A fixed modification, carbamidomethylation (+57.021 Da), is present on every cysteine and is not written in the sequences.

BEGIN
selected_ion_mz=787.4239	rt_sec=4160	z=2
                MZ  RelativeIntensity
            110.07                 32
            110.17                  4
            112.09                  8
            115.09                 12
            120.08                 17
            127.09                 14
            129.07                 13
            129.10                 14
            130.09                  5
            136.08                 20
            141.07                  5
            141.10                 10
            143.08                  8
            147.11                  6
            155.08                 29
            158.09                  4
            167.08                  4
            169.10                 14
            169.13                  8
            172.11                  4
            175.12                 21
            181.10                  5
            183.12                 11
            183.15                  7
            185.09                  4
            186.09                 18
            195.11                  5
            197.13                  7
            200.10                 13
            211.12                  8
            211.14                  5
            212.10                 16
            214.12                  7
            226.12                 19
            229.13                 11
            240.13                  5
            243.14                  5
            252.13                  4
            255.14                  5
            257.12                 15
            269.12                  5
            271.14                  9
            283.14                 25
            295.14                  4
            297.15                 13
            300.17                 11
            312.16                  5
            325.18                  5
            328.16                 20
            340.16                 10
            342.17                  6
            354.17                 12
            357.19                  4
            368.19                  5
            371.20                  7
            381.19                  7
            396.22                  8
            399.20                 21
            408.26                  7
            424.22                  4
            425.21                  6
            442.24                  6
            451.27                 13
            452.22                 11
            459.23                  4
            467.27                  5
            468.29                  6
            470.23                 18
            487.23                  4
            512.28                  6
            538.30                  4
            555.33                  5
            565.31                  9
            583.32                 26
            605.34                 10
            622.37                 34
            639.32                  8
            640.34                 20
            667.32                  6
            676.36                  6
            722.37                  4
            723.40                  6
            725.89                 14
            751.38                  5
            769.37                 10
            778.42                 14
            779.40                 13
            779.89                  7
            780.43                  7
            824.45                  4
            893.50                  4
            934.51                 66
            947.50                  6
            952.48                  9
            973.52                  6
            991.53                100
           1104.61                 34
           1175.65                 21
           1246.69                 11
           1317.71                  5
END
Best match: GAGAAAALGPGGTPGPPVR
Confidence in the match: 0.99
Not ruled out: nothing close
Monoisotopic mass: 1572.8372 Da
Mass error: -2.5 ppm
Backbone bonds with an ion: 12 of 18
Species: Homo sapiens
Specificity: one end was not made by the enzyme
Order not fixed by the main ion series: G1-A2, P10-G11, G12-T13, P14-G15, P16-V18
Marked peaks: 175.12 (y1) | 468.29 (y4) | 622.37 (y6) | 780.43 (y8) | 934.51 (y10) | 991.53 (y11) | 1104.61 (y12) | 1175.65 (y13) | 1246.69 (y14) | 129.07 (b2) | 186.09 (b3) | 257.12 (b4) | 328.16 (b5) | 399.20 (b6) | 470.23 (b7) | 583.32 (b8) | 640.34 (b9) | 952.48 (b13) | 451.27 (y4-NH3) | 605.34 (y6-NH3) | 973.52 (y11-H2O) | 381.19 (b6-H2O) | 565.31 (b8-H2O) | 158.09 (a3) | 229.13 (a4) | 300.17 (a5) | 371.20 (a6) | 555.33 (a8) | 778.42 (prec-H2O^2+) | 115.09 (int AA-CO) | 127.09 (int GP-CO) | 143.08 (int AA) | 155.08 (int GP) | 169.13 (int PV-CO) | 195.11 (int PP) | 197.13 (int PV) | 200.10 (int AGA) | 212.10 (int GPG) | 214.12 (int AAA) | 252.13 (int PGP) | 269.12 (int GPGG) | 271.14 (int AGAA) | 325.18 (int LGPG) | 112.09 (imm R-NH3)

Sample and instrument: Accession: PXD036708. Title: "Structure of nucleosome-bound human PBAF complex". Species: Homo sapiens. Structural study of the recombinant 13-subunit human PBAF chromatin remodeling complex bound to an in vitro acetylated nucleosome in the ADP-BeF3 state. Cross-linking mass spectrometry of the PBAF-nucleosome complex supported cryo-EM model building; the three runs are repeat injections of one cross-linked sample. Sample conditions: strain: Expi293F; material: purified recombinant PBAF complex bound to acetylated nucleosome; treatment: DSS cross-linking with ADP-BeF3. Proteins were digested with trypsin. MS instrument: Q Exactive | fragmentation: HCD.